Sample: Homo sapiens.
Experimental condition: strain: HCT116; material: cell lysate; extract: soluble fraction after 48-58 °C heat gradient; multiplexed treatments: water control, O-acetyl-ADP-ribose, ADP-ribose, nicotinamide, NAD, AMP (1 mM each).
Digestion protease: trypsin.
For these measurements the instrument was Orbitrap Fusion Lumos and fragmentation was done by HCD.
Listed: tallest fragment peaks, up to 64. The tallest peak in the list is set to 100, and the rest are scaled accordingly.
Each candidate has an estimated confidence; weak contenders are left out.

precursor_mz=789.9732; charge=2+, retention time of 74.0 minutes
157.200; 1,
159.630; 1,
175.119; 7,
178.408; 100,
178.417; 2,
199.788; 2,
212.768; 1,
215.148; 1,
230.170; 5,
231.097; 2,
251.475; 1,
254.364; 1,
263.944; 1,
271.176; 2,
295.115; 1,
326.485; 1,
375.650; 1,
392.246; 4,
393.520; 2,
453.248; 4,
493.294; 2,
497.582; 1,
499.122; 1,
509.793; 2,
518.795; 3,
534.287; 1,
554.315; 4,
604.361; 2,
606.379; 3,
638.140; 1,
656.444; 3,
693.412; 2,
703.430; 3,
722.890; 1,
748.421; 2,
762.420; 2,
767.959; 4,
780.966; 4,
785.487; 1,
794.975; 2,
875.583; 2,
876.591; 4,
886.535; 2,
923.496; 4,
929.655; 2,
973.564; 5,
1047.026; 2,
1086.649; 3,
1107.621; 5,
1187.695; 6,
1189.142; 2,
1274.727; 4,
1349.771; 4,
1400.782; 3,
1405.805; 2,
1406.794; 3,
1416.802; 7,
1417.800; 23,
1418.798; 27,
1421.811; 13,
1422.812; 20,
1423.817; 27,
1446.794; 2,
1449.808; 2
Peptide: [TMTpro]-STISTELALALR, 90%
Modifications: a TMTpro tag on the N-terminus
Formula: C63[13C]7H124N16[15N]2O22
Explained intensity: 15%
From protein: Cytosolic Fe-S cluster assembly factor NUBP2 (NUBP2, Q9Y5Y2)
Protein's organism: Homo sapiens
Fragment assignments:
- y1, 175.119
- y11, 1187.695
- y9, 973.564
- b8, 1107.621
- b1, 392.246
- b6, 923.496
- p-H2O++, 780.966
- y6, 656.444
- b3, 606.379
- y10, 1086.649
- b4, 693.412
- y8, 886.535
- y2-NH3, 271.176
- b2, 493.294
- y7, 785.487